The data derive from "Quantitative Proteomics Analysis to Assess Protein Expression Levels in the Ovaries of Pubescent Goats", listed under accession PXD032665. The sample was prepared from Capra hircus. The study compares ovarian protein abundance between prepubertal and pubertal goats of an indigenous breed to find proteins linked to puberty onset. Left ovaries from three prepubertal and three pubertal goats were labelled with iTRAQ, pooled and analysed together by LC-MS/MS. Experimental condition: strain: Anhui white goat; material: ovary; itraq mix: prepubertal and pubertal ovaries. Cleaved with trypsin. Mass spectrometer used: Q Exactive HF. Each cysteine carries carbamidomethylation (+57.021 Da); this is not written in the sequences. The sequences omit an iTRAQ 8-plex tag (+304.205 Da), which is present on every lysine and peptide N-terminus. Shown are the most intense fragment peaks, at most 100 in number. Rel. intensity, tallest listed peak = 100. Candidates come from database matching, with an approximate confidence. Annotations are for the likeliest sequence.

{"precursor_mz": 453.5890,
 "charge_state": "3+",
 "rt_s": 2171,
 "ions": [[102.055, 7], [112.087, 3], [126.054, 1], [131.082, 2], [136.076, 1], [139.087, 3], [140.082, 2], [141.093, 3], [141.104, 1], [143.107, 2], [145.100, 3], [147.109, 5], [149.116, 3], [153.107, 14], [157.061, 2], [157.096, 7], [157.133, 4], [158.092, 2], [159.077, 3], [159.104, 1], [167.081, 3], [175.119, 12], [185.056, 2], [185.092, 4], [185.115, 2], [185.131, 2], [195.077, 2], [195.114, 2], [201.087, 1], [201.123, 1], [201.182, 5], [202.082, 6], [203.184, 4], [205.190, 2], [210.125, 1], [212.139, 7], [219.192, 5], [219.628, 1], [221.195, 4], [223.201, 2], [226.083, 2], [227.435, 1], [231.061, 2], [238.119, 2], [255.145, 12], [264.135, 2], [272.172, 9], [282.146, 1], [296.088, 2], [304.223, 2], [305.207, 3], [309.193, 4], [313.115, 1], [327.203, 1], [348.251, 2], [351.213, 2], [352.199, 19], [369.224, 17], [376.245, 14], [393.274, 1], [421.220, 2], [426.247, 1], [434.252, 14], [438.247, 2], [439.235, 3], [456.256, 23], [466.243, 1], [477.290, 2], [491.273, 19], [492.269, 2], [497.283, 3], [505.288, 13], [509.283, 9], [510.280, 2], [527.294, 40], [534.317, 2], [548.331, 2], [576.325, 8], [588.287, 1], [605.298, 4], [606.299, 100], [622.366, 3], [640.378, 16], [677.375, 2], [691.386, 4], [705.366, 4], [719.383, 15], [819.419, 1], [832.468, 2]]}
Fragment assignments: [(175.12, "y1"), (272.17, "y2"), (369.22, "y3"), (185.12, "y3++"), (456.26, "y4"), (527.29, "y5"), (640.38, "y6"), (492.27, "y9++"), (376.25, "b1"), (491.27, "b2"), (606.30, "b3"), (719.38, "b4"), (832.47, "b5"), (158.09, "y1-NH3"), (255.15, "y2-NH3"), (351.21, "y3-H2O"), (352.20, "y3-NH3"), (438.25, "y4-H2O"), (439.24, "y4-NH3"), (219.63, "y4-H2O++"), (509.28, "y5-H2O"), (622.37, "y6-H2O"), (588.29, "b3-H2O"), (348.25, "a1"), (131.08, "internal-AS-CO"), (157.10, "internal-SP-CO"), (159.08, "internal-AS"), (167.08, "internal-SP-H2O"), (185.09, "internal-SP"), (195.11, "internal-PP"), (231.06, "internal-DD"), (264.14, "internal-SPP-H2O"), (282.15, "internal-SPP"), (112.09, "R-NH3 immonium")]
Suggested sequence: ADDILASPPR [99%]
Explained intensity: 66% | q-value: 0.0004